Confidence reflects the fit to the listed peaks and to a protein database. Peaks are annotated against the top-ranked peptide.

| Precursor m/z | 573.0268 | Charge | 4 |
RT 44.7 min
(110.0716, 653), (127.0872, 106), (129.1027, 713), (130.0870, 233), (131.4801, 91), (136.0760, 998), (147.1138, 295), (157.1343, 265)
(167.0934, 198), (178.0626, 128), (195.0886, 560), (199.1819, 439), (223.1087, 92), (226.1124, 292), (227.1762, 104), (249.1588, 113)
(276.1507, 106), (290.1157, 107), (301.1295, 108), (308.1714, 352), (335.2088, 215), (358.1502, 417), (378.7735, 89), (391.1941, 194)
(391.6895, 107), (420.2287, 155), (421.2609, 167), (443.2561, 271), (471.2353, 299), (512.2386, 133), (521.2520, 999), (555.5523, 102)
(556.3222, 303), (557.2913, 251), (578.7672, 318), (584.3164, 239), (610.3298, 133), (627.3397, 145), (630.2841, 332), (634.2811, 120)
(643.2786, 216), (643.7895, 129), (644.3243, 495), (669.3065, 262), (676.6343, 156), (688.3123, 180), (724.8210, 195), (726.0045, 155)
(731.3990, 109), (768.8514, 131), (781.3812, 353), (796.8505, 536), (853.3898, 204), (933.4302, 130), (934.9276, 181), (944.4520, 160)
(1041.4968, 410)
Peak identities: 110.0716 -> immonium H, 129.1027 -> y1-H2O, 130.0870 -> y1-NH3, 136.0760 -> immonium Y, 147.1138 -> y1, 167.0934 -> internal GH-CO, 195.0886 -> internal GH, 199.1819 -> a2, 227.1762 -> b2, 301.1295 -> internal HY, 308.1714 -> internal LGH, 358.1502 -> internal GHY, 391.1941 -> y6^2, 420.2287 -> y3, 421.2609 -> b4, 471.2353 -> internal LGHY, 512.2386 -> y8-H2O^2, 521.2520 -> y8^2, 557.2913 -> y4, 578.7672 -> y9^2, 584.3164 -> b5, 634.2811 -> y10-H2O^2, 643.2786 -> y10^2, 644.3243 -> y5, 669.3065 -> y16^3, 688.3123 -> y17^3, 724.8210 -> y11^2, 726.0045 -> y18^3, 781.3812 -> y6, 796.8505 -> y13^2, 853.3898 -> y14^2, 934.9276 -> y15^2, 944.4520 -> y7, 1041.4968 -> y8
Putative peptide: ILGHYIGSYEDPYHSHC[Carbamidomethyl]IK [0.99]
Chemical formula: C104H149N27O30S
Calculated monoisotopic mass: 2288.0684 Da
Precursor mass error: +4.2 ppm
Intensity explained: 76%
Source protein: Nebulin isoform X1 (NEB, A0ABM5F1Q5)
Species: Pogona vitticeps
Observed mass: 2288.078 Da
Order not fixed by the main ion series: G7-S8, C17-I18

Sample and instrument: Species in the dataset: Anolis carolinensis and Pogona vitticeps. Digestion protease: trypsin. Recorded with HCD fragmentation (instrument: Orbitrap Exploris 480).